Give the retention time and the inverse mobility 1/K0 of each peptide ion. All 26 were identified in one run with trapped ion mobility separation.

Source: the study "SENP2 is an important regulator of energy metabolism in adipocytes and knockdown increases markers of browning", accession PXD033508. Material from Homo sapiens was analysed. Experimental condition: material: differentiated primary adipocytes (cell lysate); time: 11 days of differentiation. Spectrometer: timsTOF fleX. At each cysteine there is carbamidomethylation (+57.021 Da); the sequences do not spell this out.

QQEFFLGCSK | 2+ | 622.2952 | 31.3 min | 0.901
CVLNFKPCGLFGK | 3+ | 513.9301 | 47.4 min | 0.766
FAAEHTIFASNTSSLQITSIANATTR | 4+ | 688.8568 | 50.4 min | 0.901
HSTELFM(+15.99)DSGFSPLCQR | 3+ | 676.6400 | 40.4 min | 0.835
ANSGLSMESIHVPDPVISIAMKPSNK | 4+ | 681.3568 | 52.1 min | 0.939
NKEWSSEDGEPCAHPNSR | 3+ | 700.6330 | 5.8 min | 0.856
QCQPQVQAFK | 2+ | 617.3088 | 10.7 min | 0.910
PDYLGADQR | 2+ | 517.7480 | 9.0 min | 0.824
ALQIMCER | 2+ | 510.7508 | 20.9 min | 0.829
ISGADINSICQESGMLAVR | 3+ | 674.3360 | 46.8 min | 0.896
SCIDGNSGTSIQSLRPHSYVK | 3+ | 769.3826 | 20.2 min | 0.942
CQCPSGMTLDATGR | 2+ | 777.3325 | 16.0 min | 0.974
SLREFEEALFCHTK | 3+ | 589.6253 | 52.3 min | 0.834
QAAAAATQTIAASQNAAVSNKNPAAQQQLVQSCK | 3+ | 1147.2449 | 23.5 min | 1.122
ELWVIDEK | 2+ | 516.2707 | 40.8 min | 0.836
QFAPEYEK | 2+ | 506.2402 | 10.1 min | 0.847
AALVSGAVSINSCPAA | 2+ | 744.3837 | 33.6 min | 0.982
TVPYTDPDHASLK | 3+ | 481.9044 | 11.3 min | 0.741
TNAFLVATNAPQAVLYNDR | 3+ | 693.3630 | 52.0 min | 0.924
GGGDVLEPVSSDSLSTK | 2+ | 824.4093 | 26.8 min | 1.028
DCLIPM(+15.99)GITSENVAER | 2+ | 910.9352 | 37.8 min | 1.073
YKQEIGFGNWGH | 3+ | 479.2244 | 33.3 min | 0.750
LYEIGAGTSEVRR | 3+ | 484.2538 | 15.7 min | 0.800
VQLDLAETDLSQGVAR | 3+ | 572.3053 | 41.8 min | 0.864
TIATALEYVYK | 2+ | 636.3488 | 48.7 min | 0.917
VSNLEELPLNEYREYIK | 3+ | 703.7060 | 53.4 min | 0.907